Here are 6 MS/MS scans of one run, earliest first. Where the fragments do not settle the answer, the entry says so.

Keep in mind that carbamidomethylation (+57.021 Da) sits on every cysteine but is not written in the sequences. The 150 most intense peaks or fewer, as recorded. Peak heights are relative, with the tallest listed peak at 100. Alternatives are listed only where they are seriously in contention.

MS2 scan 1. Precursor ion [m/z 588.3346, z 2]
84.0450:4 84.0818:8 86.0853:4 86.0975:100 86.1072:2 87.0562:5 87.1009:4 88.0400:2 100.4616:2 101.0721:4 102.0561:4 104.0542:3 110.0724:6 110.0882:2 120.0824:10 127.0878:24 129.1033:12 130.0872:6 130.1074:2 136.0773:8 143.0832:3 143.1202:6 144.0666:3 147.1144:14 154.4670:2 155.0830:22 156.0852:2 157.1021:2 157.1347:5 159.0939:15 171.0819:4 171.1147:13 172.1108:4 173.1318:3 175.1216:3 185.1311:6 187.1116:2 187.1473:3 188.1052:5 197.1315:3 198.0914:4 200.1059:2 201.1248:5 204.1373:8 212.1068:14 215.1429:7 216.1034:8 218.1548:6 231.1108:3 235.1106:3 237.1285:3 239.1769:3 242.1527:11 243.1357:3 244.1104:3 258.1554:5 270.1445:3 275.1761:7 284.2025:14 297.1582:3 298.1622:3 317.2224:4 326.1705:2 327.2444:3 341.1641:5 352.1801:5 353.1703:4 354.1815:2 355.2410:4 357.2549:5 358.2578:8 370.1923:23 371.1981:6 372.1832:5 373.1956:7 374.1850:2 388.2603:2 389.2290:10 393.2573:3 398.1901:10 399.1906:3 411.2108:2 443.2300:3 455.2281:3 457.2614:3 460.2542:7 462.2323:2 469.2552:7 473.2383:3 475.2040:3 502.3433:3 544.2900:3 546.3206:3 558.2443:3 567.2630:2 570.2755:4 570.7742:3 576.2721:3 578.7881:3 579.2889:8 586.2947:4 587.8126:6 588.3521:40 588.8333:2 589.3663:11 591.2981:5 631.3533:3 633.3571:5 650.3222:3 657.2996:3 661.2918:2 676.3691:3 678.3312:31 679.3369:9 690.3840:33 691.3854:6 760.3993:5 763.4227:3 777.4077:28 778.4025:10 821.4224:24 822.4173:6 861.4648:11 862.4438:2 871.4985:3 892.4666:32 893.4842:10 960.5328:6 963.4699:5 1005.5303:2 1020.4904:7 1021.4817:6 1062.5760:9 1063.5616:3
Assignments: 147.11 is y1, 218.15 is y2, 317.22 is y3, 388.26 is y4, 546.32 is y6, 633.36 is y7, 690.38 is y8, 821.42 is y9, 411.21 is y9(2+), 892.47 is y10, 1062.58 is y12, 171.11 is b2, 284.20 is b3, 355.24 is b4, 129.10 is y1-18, 130.09 is y1-17, 201.12 is y2-17, 143.12 is a2, 327.24 is a4, 242.15 is int. GIA, 373.20 is int. GIAM, 84.08 is imm. K-17, 86.10 is imm. L/I, 104.05 is imm. M, 87.10 is imm. L/I 13C, 130.11 is y1-18 13C, 691.39 is y8 13C
Likeliest peptide: IGIAMGSGTAVAK 99%

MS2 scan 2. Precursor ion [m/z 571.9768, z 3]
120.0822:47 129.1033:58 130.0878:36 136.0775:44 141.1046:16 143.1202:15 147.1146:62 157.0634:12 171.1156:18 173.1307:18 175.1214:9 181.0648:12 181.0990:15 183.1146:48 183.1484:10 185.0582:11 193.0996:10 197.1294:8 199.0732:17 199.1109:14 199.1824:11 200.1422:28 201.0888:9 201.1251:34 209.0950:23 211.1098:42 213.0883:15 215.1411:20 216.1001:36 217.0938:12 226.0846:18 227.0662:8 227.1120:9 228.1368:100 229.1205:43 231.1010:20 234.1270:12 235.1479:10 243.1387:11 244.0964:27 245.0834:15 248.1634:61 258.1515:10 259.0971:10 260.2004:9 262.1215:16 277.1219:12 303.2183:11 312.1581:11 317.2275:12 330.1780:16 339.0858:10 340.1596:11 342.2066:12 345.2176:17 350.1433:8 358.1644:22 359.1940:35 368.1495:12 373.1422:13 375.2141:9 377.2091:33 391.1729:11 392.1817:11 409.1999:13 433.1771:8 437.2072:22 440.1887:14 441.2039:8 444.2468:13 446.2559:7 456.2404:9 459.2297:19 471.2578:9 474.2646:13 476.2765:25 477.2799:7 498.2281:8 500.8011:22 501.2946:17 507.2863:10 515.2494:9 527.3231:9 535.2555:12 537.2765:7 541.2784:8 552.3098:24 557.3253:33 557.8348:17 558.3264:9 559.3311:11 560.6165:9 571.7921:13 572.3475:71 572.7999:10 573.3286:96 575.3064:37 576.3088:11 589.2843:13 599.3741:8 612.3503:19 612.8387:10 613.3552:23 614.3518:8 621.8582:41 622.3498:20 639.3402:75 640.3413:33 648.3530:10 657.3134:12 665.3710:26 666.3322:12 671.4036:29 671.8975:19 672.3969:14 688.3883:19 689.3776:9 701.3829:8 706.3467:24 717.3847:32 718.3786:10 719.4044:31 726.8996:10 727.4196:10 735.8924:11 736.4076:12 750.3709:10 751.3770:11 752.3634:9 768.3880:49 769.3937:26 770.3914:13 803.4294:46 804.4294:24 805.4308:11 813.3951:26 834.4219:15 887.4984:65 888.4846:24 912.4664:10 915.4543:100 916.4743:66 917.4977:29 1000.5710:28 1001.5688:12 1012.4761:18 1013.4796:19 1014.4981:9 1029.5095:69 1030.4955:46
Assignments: no assignments
Likeliest peptide: none found

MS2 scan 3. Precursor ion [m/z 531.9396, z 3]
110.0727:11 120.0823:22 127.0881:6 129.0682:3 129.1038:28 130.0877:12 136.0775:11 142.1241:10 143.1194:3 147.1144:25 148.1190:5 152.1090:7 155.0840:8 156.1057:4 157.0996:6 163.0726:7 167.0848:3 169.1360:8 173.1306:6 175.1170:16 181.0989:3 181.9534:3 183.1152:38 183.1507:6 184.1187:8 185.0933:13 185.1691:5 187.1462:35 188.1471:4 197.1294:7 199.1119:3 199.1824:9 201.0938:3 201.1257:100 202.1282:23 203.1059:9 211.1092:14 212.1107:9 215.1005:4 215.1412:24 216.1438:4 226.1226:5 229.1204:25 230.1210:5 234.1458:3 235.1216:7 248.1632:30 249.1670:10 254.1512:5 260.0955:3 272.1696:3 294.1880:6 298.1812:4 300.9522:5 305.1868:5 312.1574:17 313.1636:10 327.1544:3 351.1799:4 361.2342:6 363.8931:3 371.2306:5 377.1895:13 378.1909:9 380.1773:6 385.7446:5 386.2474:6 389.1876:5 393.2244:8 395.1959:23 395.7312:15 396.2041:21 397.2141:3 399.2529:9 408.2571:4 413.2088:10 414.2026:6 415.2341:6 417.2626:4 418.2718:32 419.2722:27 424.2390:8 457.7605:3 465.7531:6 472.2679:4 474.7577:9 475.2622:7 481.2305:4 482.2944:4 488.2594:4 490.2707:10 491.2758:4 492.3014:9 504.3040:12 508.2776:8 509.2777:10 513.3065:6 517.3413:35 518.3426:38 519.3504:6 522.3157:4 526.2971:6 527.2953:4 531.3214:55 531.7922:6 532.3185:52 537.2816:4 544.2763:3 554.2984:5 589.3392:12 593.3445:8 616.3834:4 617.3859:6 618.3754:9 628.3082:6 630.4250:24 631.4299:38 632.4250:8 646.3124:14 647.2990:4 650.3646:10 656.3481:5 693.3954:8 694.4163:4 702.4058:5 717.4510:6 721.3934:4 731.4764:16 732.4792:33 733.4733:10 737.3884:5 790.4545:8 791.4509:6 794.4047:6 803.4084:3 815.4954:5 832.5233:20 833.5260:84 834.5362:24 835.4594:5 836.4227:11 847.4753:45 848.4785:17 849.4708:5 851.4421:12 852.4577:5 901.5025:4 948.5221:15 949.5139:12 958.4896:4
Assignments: 175.12 is y1, 393.22 is y3, 492.30 is y4, 593.34 is y5, 650.36 is y6, 737.39 is y7, 794.40 is y8, 851.44 is y9, 474.76 is y10(2+), 235.12 is b2, 646.31 is b5, 465.75 is y10-18(2+), 380.18 is b3-18, 481.23 is b4-18, 110.07 is imm. H, 120.08 is imm. F, 136.08 is imm. Y, 475.26 is y10(2+) 13C
Likeliest peptide: HPYTFPGGSGTVFAR 90%

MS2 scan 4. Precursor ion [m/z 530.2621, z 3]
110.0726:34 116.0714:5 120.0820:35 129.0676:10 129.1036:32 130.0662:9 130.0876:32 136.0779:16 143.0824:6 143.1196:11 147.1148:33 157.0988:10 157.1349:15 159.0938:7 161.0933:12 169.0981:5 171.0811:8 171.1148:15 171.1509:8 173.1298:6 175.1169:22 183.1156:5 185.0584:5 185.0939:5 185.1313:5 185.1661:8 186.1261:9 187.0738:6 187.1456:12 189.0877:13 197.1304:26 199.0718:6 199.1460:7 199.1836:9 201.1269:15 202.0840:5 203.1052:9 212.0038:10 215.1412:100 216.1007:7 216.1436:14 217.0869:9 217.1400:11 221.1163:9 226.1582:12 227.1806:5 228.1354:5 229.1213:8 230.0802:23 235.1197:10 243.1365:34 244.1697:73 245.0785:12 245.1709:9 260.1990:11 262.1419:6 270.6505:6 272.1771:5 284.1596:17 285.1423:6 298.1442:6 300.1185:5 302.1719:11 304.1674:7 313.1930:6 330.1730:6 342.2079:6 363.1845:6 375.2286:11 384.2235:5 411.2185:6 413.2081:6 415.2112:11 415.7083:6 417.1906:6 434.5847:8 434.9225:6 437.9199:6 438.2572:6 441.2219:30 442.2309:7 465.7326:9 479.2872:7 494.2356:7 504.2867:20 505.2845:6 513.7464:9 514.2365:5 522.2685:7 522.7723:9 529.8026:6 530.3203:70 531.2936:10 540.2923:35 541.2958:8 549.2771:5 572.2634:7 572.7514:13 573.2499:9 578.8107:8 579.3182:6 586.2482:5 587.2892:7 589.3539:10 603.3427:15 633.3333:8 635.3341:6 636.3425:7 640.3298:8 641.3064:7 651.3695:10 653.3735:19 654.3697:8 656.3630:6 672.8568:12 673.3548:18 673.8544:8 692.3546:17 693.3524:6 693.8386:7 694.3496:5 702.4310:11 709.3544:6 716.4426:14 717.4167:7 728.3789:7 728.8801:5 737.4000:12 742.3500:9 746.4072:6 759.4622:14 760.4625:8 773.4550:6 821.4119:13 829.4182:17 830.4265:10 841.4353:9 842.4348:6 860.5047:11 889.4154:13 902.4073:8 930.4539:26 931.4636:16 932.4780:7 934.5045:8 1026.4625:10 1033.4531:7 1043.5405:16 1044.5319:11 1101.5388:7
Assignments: 147.11 is y1, 494.24 is y4, 641.31 is y5, 742.35 is y6, 889.42 is y7, 513.75 is y8(2+), 587.29 is y9(2+), 693.84 is y11(2+), 203.11 is b2, 129.10 is y1-18, 130.09 is y1-17, 185.09 is b2-18, 300.12 is b3-17, 829.42 is b7-18, 415.21 is b7-18(2+), 930.45 is b8-18, 465.73 is b8-18(2+), 110.07 is imm. H, 120.08 is imm. F, 830.43 is b7-18 13C, 931.46 is b8-18 13C
Likeliest peptide: TTNVFHFTFMSEK 99%

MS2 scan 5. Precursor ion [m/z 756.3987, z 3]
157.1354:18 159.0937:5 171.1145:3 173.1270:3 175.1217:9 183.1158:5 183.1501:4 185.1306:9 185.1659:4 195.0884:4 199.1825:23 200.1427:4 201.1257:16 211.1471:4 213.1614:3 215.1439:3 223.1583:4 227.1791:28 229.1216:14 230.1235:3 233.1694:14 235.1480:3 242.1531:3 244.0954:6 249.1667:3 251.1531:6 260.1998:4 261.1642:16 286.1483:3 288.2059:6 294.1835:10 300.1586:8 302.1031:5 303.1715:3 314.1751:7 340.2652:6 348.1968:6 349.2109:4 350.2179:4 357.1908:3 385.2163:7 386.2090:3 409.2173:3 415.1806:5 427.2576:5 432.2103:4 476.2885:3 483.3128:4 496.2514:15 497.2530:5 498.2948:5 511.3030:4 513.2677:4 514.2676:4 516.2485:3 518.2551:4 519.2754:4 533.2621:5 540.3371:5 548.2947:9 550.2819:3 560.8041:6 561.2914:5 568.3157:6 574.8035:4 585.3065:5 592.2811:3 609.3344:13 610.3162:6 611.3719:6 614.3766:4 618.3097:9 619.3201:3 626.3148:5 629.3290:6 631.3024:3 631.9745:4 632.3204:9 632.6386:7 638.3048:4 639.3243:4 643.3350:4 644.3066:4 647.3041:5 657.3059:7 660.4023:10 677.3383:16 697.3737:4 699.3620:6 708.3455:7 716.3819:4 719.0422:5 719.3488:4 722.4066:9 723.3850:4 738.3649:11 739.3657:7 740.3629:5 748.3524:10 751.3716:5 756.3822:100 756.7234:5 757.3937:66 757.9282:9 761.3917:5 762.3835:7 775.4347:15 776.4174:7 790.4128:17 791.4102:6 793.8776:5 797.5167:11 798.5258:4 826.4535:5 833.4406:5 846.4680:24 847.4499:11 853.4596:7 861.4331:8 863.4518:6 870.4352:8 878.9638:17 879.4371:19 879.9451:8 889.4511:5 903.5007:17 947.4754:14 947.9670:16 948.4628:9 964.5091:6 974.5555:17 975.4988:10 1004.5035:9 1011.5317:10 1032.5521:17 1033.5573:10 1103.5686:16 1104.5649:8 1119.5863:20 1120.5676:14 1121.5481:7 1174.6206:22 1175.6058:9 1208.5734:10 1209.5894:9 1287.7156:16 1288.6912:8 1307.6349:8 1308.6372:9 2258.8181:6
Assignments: 175.12 is y1, 288.21 is y2, 476.29 is y4, 660.40 is y6, 775.43 is y7, 846.47 is y8, 1032.55 is y9, 1119.59 is y10, 793.88 is y15(2+), 947.48 is y18(2+), 261.16 is b2, 511.30 is b4, 568.32 is b5, 853.46 is b8, 1011.53 is b10, 574.80 is b11(2+), 618.31 is b12(2+), 870.44 is y17-17(2+), 233.17 is a2, 483.31 is a4, 300.16 is int. DAL, 159.09 is imm. W, 1033.56 is y9 13C
Likeliest peptide: IFLHGLGDTGHSWADALSTIR 99%

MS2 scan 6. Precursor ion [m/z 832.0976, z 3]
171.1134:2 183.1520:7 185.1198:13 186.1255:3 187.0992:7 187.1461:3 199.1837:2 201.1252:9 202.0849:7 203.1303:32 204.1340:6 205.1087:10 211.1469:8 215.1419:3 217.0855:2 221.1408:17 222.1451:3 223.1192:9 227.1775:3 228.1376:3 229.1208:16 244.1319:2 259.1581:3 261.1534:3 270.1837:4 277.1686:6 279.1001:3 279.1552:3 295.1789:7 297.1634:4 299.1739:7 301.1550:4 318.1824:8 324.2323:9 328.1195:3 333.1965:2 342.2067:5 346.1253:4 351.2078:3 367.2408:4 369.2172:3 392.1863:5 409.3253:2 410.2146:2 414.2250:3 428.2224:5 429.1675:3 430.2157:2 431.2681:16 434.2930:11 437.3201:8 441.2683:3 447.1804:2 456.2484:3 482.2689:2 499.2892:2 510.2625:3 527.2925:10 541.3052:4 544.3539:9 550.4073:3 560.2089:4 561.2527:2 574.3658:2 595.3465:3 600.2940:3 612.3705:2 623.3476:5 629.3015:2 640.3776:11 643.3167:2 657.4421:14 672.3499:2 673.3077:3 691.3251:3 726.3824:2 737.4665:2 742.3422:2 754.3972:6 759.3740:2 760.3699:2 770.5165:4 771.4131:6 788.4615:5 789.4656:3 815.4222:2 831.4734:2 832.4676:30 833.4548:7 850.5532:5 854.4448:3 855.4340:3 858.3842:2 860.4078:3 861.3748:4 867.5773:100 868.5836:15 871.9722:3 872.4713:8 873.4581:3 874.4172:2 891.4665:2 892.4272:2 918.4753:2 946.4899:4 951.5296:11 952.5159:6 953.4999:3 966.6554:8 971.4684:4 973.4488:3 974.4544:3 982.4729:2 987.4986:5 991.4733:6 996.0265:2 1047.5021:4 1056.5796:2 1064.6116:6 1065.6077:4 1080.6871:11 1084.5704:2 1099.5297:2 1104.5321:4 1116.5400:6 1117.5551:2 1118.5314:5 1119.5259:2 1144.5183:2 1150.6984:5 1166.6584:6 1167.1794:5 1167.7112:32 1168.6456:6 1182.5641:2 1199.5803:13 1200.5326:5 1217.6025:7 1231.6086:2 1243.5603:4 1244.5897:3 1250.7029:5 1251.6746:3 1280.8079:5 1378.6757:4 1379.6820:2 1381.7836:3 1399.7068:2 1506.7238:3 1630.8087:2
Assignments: 187.15 is y3(2+), 574.37 is y5, 788.46 is y7, 951.53 is y8, 1064.61 is y9, 1250.70 is y10, 171.11 is b2, 270.18 is b3, 973.45 is b9, 1144.52 is b11, 1243.56 is b12, 1047.50 is y18-17(2+), 789.47 is y7 13C, 974.45 is b9 13C, 1065.61 is y9 13C
Likeliest peptide: GIVLCGDEEGNVWLYDVSNILK selected as M+1 65%

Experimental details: The sample was sourced from Homo sapiens. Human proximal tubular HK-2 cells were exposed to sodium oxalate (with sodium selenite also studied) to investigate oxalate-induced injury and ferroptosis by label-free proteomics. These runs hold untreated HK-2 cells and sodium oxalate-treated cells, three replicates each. For digestion, trypsin was used. Acquisition: HCD on Q Exactive.